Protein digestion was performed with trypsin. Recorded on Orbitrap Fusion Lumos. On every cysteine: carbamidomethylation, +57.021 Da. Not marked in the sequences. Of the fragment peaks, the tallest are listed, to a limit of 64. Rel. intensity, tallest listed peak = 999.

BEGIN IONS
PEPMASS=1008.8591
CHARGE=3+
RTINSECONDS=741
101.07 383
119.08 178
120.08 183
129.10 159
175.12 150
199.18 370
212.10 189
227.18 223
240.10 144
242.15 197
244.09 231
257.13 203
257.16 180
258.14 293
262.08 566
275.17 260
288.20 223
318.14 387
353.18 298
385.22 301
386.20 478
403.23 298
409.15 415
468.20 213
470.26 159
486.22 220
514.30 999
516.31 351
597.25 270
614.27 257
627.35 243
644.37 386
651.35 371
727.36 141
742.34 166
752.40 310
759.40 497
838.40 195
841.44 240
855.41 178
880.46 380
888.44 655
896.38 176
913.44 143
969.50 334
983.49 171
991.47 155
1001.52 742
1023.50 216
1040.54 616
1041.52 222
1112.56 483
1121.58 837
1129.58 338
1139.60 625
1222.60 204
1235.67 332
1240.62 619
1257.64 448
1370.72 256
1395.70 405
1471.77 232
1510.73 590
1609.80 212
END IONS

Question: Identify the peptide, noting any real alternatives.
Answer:
  LLQDKNEQAVQSAQTIQQLEDQLQQK - 99%

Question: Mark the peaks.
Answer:
immonium Q 101.07
y1-18 129.10
a2 199.18
b2 227.18
internal LQ 242.15
internal QD 244.09
internal QQ 257.13
y2-17 258.14
y2 275.17
y3-18 385.22
y3-17 386.20
y3 403.23
b4 470.26
internal QLED 486.22
y4 516.31
y5-17 627.35
y5 644.37
y6 759.40
b7 841.44
y7 888.44
b8 969.50
y8 1001.52
b9-17 1023.50
b9 1040.54
y9-17 1112.56
b10-18 1121.58
y9 1129.58
b10 1139.60
y10-17 1240.62
y10 1257.64
y11 1370.72
y12 1471.77

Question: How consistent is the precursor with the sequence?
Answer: The theoretical m/z is 1008.8581, which gives an error of +1.0 ppm.

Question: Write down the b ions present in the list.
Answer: b2, b4, b7, b8, b9 and b10.